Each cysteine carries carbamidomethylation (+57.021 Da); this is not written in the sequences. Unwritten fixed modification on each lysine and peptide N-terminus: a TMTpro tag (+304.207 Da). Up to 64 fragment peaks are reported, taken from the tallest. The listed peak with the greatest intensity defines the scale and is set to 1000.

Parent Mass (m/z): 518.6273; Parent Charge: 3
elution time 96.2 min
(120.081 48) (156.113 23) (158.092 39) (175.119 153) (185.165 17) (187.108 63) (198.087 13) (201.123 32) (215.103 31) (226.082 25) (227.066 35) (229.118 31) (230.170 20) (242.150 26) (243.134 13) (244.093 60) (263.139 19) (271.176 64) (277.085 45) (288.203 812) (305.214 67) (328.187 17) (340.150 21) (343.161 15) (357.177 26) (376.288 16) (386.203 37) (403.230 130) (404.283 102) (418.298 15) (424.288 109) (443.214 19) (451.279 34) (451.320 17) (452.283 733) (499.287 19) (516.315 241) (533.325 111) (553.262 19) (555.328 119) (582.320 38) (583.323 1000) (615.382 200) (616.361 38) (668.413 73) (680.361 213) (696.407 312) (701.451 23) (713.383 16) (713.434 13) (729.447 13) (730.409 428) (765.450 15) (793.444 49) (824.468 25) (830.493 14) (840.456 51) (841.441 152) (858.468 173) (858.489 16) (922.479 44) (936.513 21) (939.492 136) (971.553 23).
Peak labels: 175.12 = y1, 288.20 = y2, 403.23 = y3, 516.32 = y4, 615.38 = y5, 730.41 = y6, 858.47 = y7, 971.55 = y8, 452.28 = b1, 583.32 = b2, 696.41 = b3, 824.47 = b4, 939.49 = b5, 158.09 = y1-NH3, 271.18 = y2-NH3, 386.20 = y3-NH3, 499.29 = y4-NH3, 713.38 = y6-NH3, 840.46 = y7-H2O, 841.44 = y7-NH3, 424.29 = a1, 555.33 = a2, 668.41 = a3, 187.11 = int. DV-CO, 201.12 = int. ID-CO, 215.10 = int. DV, 229.12 = int. ID, 242.15 = int. LQ, 244.09 = int. QD, 328.19 = int. DVI, 343.16 = int. QDV, 357.18 = int. LQD, 443.21 = int. DVID, 120.08 = imm(F), 305.21 = whole tag
Rank 1: FMLQDVIDLR
How sure: 0.50
Runners-up: FMLQDVLDLR (confidence 0.50)
Leucine and isoleucine cannot be told apart here.
Measured neutral mass: 1552.860 Da

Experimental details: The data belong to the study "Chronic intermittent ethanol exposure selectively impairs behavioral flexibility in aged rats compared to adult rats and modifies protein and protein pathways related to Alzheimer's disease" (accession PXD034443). Organism of origin: Rattus norvegicus. Recorded for this sample: material: hippocampus; time: young adult (8 weeks old at start); tmt mix: ethanol gavage and water gavage rats; fraction: 11. The enzyme used for digestion was trypsin. The mass spectrometer was Q Exactive HF.